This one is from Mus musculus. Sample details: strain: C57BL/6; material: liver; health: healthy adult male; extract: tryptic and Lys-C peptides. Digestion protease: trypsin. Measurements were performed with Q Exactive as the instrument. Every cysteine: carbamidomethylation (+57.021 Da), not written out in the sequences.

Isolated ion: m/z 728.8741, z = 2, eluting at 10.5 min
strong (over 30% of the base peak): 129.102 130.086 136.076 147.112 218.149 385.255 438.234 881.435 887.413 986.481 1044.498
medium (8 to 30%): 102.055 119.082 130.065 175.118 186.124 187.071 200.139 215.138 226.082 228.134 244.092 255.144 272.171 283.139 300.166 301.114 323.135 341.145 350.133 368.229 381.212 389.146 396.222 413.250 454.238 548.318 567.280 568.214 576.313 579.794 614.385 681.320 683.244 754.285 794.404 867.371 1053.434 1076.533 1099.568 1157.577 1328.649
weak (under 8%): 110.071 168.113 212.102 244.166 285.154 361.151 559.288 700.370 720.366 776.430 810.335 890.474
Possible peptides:
* KGNIYSLNEGYAK: 99%
Modifications: none | Explained intensity: 69% | Cleavages seen: 12 of 12 | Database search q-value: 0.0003 | Neutral mass: 1455.734 Da
Marked peaks:
- y1, 147.112
- y2, 218.149
- y3, 381.212
- y4, 438.234
- y5, 567.280
- y6, 681.320
- y7, 794.404
- y8, 881.435
- y9, 1044.498
- y10, 1157.577
- y12, 1328.649
- b2, 186.124
- b3, 300.166
- b4, 413.250
- b5, 576.313
- b7, 776.430
- b8, 890.474
- b10, 1076.533
- y1-18, 129.102
- y1-17, 130.086
- y2-18, 200.139
- b2-18, 168.113
- b3-17, 283.139
- b4-17, 396.222
- b5-17, 559.288
- a3, 272.171
- a4, 385.255
- a5, 548.318
- precursor-17^2, 720.366
- internal EG, 187.071
- internal NE-18, 226.082
- internal NI, 228.134
- internal NE, 244.092
- internal GNI, 285.154
- internal NEG, 301.114
- internal EGY, 350.133
- immonium E, 102.055
- immonium Y, 136.076